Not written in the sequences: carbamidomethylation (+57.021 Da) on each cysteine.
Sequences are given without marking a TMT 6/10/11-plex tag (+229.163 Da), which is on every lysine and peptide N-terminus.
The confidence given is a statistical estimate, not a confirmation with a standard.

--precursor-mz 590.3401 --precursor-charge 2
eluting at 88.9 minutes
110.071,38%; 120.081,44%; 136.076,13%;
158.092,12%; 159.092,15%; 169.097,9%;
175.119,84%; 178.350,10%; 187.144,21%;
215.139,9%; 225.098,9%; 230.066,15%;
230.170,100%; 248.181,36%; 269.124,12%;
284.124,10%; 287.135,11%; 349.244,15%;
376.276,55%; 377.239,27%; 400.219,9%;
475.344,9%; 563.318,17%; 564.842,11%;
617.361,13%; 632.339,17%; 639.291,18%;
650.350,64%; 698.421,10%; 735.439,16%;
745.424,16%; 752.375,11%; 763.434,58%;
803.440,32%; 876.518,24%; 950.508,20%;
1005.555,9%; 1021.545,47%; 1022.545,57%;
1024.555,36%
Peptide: FWSLLER (0.99)
Modified residues: only the fixed ones; Formula: C54[13C]4H87N12[15N]O13; Calculated monoisotopic mass: 1178.6651 Da; Intensity explained: 56%; Protein's organism: Mus musculus; Neutral mass: 1178.666 Da; Order not fixed by the main ion series: none
Fragment assignments: 175.12 [y(1) +R] | 617.36 [y(5)] | 803.44 [y(6) +W] | 377.24 [b(1) +F] | 563.32 [b(2) +W] | 650.35 [b(3) +S] | 763.43 [b(4) +L] | 876.52 [b(5) +L] | 1005.56 [b(6) +E] | 158.09 [y(1)-NH3] | 287.14 [y(2)-NH3] | 400.22 [y(3)-NH3] | 632.34 [b(3)-H2O] | 745.42 [b(4)-H2O] | 349.24 [a(1)] | 735.44 [a(4)] | 120.08 [F immonium] | 159.09 [W immonium] | 230.17 [intact tag]

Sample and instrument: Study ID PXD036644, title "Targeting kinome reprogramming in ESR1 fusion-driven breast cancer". Species in the dataset: Homo sapiens and Mus musculus. Recorded for this sample: material: patient-derived xenograft tumor; clinical group: ER-positive breast cancer; fraction: 05. Protease used: trypsin. Instrument: LTQ Orbitrap; fragmentation: HCD.